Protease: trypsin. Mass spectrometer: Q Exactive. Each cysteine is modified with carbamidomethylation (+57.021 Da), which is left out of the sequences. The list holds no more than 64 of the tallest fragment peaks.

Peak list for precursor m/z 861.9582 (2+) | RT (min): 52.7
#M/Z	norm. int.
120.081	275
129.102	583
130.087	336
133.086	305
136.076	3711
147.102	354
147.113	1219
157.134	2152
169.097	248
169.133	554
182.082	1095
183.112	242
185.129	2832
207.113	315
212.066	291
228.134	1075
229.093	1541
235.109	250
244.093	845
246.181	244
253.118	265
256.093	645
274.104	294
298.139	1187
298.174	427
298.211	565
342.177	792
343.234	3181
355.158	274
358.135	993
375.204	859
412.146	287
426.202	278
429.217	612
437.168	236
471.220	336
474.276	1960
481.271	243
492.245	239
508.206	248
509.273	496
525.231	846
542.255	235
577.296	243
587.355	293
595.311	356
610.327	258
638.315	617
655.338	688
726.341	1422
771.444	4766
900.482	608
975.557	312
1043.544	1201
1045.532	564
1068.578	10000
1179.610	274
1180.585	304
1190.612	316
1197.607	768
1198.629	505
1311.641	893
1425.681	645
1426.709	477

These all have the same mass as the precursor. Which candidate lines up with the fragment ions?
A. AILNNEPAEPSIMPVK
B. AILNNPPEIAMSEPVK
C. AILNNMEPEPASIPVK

Option A: AILNNEPAEPSIMPVK. b and y ions matched in the spectrum: 14 for A, 8 for B and 9 for C.

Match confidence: confident
Ions assigned: y1 (147.113) | y2 (246.181) | y3 (343.234) | y4 (474.276) | y5 (587.355) | y7 (771.444) | y8 (900.482) | y10 (1068.578) | y11 (1197.607) | y12 (1311.641) | y13 (1425.681) | b2 (185.129) | b3 (298.211) | b6 (655.338) | y1-H2O (129.102) | y1-NH3 (130.087) | y11-H2O (1179.610) | y11-NH3 (1180.585) | b5-NH3 (509.273) | b6-NH3 (638.315) | a2 (157.134) | internal PA (169.097) | internal LN (228.134) | internal NN (229.093) | internal NE (244.093) | internal EPA (298.139) | internal PSI (298.174) | internal LNN (342.177) | internal NNE (358.135) | internal PSIM (429.217) | internal LNNE (471.220) | internal PAEPSI (595.311)